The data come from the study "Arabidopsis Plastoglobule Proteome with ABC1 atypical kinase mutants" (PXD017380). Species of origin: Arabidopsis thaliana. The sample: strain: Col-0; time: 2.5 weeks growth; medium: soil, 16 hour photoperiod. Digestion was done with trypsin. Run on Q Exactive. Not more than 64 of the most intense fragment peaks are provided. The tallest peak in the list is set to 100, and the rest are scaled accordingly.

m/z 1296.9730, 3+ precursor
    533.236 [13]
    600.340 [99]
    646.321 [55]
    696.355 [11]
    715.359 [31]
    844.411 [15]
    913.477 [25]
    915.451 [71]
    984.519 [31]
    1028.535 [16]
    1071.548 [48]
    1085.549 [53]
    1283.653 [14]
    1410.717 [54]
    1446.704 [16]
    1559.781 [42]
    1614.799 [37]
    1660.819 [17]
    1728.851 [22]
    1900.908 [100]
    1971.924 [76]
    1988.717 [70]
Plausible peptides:
1) KGEW(diox)LPGLASPDYLTGSLAGDNGFDPLGLAEDPENLK 0.85
Precursor mass error: +5.9 ppm; Bonds covered: 19 of 36; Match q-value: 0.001; Protein match: Chlorophyll a-b binding protein 4, chloroplastic (LHCA4, P27521); Species: Arabidopsis thaliana; Order not shown by the fragments: K1-W4, P6-L8, P11-Y13, G16-L18, G20-D21, G23-F24, D25-L27, P33-K37
Identified fragments: b4 533.236, y5 600.340, b5 646.321, y6 715.359, y7 844.411, b8 913.477, y8 915.451, b9 984.519, y9 1028.535, b10 1071.548, y10 1085.549, y13 1410.717, b13 1446.704, b14 1559.781, y15 1614.799, b15 1660.819, y16 1728.851, y18 1900.908, y19 1971.924